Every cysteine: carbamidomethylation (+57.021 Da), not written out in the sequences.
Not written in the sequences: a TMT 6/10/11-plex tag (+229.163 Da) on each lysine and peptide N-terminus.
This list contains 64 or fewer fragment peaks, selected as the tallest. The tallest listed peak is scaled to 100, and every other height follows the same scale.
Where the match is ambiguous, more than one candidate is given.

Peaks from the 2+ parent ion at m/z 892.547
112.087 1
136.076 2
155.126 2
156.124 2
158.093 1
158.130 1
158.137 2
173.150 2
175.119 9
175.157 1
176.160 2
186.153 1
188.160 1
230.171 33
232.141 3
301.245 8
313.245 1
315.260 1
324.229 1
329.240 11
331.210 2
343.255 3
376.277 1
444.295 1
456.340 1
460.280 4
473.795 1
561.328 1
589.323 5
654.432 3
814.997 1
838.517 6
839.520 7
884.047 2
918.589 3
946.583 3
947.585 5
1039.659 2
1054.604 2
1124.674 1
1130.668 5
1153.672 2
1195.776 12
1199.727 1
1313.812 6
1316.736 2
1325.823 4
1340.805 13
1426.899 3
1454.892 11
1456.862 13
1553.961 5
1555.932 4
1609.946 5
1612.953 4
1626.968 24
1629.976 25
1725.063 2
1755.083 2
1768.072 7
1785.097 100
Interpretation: VMEKPSPLLVGR (high)
Elemental formula: C75[13C]8H144N18[15N]2O20S
Matched intensity: 32%
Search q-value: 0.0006
Neutral mass: 1783.079 Da
Order not fixed by the main ion series: P5-S6, P7-L8
Identified fragments:
175.119,y1
232.141,y2
331.210,y3
444.295,y4
654.432,y6
838.517,y8
1195.776,y9
329.240,b1
460.280,b2
589.323,b3
946.583,b4
1130.668,b6
1340.805,b8
158.093,y1-NH3
301.245,a1
561.328,a3
918.589,a4
324.229,int PLL
112.087,imm(R-NH3)
230.171,intact tag

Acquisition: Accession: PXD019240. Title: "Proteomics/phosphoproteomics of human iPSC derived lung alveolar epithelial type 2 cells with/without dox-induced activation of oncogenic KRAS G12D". Source organism: Homo sapiens. Sample conditions: strain: iPSC line with NKX2-1 GFP and SFTPC tdTomato reporters; material: iPSC-derived alveolar epithelial type 2 cells; genotype: doxycycline-inducible KRAS G12D in AAVS1; extract: whole proteome; tmt mix: doxycycline vs vehicle. Peptides were produced with trypsin as the protease. Instrument | Q Exactive HF-X. These are deconvoluted peaks, so an ion of higher charge, the precursor included, can appear at its 1+ m/z.